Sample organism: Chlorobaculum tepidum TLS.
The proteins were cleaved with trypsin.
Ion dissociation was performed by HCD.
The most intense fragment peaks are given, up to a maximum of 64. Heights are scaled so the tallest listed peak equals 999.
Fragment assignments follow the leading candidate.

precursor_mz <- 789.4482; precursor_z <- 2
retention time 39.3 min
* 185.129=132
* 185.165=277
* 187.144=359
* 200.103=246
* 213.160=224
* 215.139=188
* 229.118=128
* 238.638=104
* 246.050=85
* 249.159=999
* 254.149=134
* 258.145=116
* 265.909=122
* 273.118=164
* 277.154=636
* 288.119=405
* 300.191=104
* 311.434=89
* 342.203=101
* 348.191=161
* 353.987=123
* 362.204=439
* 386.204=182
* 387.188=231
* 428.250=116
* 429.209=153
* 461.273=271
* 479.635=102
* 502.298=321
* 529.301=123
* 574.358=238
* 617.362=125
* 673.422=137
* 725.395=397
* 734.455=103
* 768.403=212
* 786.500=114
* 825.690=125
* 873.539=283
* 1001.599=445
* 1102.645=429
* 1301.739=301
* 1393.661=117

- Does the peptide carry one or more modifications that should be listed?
  No, there is none to report.

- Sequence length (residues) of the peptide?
  Peptide length = 15 residues.

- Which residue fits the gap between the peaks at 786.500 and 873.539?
  Spacing 87.039 -> serine (S), residue mass 87.032.

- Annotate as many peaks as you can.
  * 362.204 = y3 +SQK
* 461.273 = y4 +V
* 574.358 = y5 +I
* 673.422 = y6 +V
* 786.500 = y7 +L
* 873.539 = y8 +S
* 1001.599 = y10 +GA
* 1102.645 = y11 +T
* 1301.739 = y13 +AQ
* 277.154 = b2 +YI
* 348.191 = b3 +A
* 258.145 = y2-NH3
* 249.159 = a2
* 185.129 = int(IA)
* 185.165 = int(LV-CO)
* 200.103 = int(AQ)
* 213.160 = int(LV)
* 300.191 = int(SLV)
* 428.250 = int(IVSQ)

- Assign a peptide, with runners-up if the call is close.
  1. YIAQTGASLVIVSQK: high

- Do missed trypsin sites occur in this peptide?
  No.